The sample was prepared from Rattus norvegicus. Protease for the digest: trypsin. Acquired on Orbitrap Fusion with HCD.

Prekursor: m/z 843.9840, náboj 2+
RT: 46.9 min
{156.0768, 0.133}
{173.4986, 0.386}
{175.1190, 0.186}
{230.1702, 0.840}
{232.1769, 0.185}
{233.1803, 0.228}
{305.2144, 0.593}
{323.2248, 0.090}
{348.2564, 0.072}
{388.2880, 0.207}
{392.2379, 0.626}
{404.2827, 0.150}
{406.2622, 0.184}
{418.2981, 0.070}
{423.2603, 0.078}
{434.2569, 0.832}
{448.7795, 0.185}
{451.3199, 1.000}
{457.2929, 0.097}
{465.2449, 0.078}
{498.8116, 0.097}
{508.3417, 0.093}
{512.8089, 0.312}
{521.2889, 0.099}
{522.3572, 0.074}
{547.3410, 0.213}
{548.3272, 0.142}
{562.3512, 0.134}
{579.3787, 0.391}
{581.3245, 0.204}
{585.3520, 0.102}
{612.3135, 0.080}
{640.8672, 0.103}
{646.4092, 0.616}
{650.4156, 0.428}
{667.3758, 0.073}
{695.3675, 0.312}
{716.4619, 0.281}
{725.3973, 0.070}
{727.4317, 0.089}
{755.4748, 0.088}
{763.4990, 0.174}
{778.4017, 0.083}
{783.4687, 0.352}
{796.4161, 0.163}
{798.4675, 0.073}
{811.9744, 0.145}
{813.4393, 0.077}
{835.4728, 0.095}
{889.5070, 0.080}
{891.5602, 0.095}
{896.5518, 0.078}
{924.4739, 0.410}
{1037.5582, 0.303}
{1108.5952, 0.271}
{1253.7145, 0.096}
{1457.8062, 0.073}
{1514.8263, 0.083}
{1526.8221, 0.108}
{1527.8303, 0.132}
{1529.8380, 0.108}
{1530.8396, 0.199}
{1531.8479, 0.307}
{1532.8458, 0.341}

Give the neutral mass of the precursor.
1685.953 Da, which is the difference m/z − 1.00728 multiplied by 2.

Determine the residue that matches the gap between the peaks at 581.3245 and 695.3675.
Gap of 114.0430 observed, consistent with residue mass 114.0429 for asparagine (N).

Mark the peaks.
{"y1 +K[TMTpro]": 451.3199, "y2 +Q": 579.3787, "y3 +A": 650.4156, "y4 +L": 763.4990, "y5 +Q": 891.5602, "y8 +FNT": 1253.7145, "b1 +[TMTpro]-E": 434.2569, "b2 +F": 581.3245, "b3 +N": 695.3675, "b4 +T": 796.4161, "b5 +Q": 924.4739, "b6 +L": 1037.5582, "b7 +A": 1108.5952, "y2-17": 562.3512, "b4-18": 778.4017, "a1": 406.2622, "a3": 667.3758, "precursor-17^2+": 835.4728, "whole tag": 305.2144}

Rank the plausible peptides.
[TMTpro]-EFNTQLAQK[TMTpro]
Probability: 99%

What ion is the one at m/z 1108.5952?
The ion observed at m/z 1108.5952 is b7. It represents the first 7 residues (EFNTQLA), charge 1+.

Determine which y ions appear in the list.
y1, y2, y3, y4, y5 and y8.

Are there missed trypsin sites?
It has none.